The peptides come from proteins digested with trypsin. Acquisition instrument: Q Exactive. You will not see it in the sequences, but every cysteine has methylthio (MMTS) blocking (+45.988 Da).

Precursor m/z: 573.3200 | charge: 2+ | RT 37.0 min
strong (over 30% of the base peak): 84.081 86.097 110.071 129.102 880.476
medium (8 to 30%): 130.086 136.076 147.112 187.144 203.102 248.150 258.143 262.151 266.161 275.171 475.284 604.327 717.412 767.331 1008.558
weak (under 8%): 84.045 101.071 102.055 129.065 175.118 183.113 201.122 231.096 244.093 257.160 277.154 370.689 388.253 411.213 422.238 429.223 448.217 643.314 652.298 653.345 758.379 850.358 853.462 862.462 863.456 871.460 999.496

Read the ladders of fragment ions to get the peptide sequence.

A neutral mass of 1144.625 Da follows from the precursor at m/z 573.3200 with charge 2+.

With water plus a proton (19.018) as the starting point, the y ladder from the C-terminus reads:
y1 147.112: +128.094 = K
y2 275.171: +128.059 = Q
y3 388.253: +113.082 = L/I
y4 475.284: +87.031 = S
y5 604.327: +129.043 = E
y6 717.412: +113.085 = L/I
y7 880.476: +163.064 = Y
y8 1008.558: +128.082 = K
From the last y ion to the whole peptide (MH+): 137.07 = H

b ladder (N-terminus first), start = proton (1.007):
b2 266.161: +265.154 = possibly H + K
b3 429.223: +163.062 = Y
b? 758.379: +329.156 = a gap of unknown composition
b? 871.460: +113.081 = L/I
Going from the last b ion to the whole peptide (MH+ minus water): 256.16 = possibly K + Q

The peptide HKYIESLQK is the match, with a theoretical mass of 1144.624 Da. These steps cannot tell L from I.

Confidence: very high
Identified fragments: imm(E-H2O) (84.045) | imm(K-NH3) (84.081) | imm(L/I) (86.097) | imm(Q) (101.071) | imm(E) (102.055) | imm(H) (110.071) | y1-H2O (129.102) | y1-NH3 (130.086) | imm(Y) (136.076) | y1 (147.112) | internal SL-H2O (183.113) | internal SL (201.122) | b2-H2O (248.150) | y2-H2O (257.160) | y2-NH3 (258.143) | b2 (266.161) | y2 (275.171) | internal YI (277.154) | b6-H2O²⁺ (370.689) | y3 (388.253) | b3-H2O (411.213) | b3 (429.223) | y4 (475.284) | y5 (604.327) | b5-H2O (653.345) | y6 (717.412) | b6 (758.379) | b7-H2O (853.462) | y7-H2O (862.462) | y7-NH3 (863.456) | b7 (871.460) | y7 (880.476) | y8 (1008.558)